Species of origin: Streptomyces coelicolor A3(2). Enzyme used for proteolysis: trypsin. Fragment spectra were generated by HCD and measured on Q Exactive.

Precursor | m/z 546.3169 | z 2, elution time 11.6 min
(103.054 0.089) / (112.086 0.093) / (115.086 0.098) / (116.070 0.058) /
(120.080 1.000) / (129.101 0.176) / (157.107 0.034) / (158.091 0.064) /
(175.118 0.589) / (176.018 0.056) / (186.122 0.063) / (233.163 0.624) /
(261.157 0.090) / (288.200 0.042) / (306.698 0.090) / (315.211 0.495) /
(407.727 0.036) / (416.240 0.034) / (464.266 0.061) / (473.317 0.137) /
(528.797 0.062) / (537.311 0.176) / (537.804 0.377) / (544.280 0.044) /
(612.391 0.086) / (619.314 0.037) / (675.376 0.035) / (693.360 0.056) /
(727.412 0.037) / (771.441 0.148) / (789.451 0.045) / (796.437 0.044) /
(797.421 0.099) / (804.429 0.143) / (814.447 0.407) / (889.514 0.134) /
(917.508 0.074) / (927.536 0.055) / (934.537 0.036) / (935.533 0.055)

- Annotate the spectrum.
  [(175.118, "y(1) +R"), (288.200, "y(2) +I"), (473.317, "y(4) +GK"), (315.211, "y(5)(2+) +R"), (416.240, "y(7)(2+) +SD"), (261.157, "b(2) +FI"), (619.314, "b(5) +SDR"), (804.429, "b(7) +GK"), (917.508, "b(8) +I"), (157.107, "y(1)-H2O"), (158.091, "y(1)-NH3"), (612.391, "y(5)-NH3"), (306.698, "y(5)-NH3(2+)"), (727.412, "y(6)-NH3"), (814.447, "y(7)-NH3"), (407.727, "y(7)-NH3(2+)"), (927.536, "y(8)-NH3"), (464.266, "y(8)-NH3(2+)"), (233.163, "a(2)"), (889.514, "a(8)"), (537.311, "precursor-H2O(2+)"), (537.804, "precursor-NH3(2+)"), (186.122, "internal GK"), (112.086, "Imm-R-NH3"), (120.080, "Imm-F")]

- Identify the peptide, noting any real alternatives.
  FISDRGKIR (firm)

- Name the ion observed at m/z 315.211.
  m/z 315.211 corresponds to y(5)(2+), i.e. the last 5 residues (RGKIR), charge 2+.

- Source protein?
  Small ribosomal subunit protein bS18A (rpsR1, P66470), residues 35 to 43.